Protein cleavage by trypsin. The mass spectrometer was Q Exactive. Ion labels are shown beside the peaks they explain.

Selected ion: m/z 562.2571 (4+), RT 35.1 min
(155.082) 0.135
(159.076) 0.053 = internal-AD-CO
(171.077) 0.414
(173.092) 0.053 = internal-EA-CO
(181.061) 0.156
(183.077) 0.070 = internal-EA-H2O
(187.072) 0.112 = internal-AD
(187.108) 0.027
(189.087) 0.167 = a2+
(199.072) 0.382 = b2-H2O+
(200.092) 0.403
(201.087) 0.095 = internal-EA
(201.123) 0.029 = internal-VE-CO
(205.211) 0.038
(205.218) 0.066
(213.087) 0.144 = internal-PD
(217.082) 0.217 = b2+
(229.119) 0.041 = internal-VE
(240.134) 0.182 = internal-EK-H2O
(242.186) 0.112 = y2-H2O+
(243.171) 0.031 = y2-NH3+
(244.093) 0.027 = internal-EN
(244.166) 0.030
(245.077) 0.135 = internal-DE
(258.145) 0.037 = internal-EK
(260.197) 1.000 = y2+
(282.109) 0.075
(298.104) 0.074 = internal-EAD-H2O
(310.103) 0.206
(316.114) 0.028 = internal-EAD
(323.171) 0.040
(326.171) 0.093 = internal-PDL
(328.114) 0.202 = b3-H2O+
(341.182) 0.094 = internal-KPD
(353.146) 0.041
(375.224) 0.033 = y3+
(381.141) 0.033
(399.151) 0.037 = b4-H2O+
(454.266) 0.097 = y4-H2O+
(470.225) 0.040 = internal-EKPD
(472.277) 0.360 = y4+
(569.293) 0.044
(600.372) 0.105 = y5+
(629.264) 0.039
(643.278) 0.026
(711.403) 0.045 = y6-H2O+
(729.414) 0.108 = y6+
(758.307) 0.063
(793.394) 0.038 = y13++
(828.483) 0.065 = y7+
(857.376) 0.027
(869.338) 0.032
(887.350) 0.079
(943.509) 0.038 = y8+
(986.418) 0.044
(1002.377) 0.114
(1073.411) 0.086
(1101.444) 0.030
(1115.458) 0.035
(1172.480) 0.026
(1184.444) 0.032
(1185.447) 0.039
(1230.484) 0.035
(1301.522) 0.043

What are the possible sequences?
1. ESEADEENRNEDVEKPDLK, probability 99%

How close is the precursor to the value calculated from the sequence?
The theoretical m/z is 562.2568, which gives an error of +0.5 ppm.

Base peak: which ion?
At m/z 260.197 the ion is y2+, which denotes the last 2 residues (LK), charge 1+.